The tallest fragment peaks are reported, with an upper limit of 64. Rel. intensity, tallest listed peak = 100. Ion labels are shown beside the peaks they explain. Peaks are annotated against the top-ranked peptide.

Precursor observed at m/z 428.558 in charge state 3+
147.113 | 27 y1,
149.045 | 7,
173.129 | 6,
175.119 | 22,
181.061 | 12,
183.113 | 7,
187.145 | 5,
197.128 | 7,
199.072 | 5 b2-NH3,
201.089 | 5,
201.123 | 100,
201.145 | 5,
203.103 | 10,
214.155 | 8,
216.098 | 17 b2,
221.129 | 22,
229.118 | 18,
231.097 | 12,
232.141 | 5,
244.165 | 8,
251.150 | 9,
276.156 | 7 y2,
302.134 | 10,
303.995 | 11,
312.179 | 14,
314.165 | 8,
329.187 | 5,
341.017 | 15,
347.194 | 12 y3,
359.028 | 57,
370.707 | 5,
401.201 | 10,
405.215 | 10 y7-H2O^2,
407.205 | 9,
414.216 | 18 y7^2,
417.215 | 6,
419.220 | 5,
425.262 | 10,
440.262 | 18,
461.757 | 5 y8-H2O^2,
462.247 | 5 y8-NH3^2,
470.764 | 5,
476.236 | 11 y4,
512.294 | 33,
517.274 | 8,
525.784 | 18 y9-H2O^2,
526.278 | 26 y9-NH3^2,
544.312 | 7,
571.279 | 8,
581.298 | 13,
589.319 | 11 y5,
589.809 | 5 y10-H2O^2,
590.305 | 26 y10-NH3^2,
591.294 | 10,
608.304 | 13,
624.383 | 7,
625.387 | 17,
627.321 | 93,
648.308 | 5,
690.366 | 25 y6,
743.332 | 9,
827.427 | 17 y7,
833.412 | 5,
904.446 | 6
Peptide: SQQLHTLEAEK
Reliability: high, 99%
Mods: none; Formula: C54H90N16O20; Theoretical neutral mass: 1282.6517 Da; Cleavages seen: 8 of 10; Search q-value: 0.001; Observed mass: 1282.652 Da

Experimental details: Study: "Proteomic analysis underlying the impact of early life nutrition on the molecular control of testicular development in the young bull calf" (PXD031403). Sample organism: Bos taurus. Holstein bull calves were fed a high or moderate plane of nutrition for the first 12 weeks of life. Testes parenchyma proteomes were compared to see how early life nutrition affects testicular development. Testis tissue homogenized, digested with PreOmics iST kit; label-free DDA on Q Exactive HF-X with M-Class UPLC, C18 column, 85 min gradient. Experimental condition: material: testes parenchyma. Peptides were produced with trypsin as the protease. These are HCD spectra.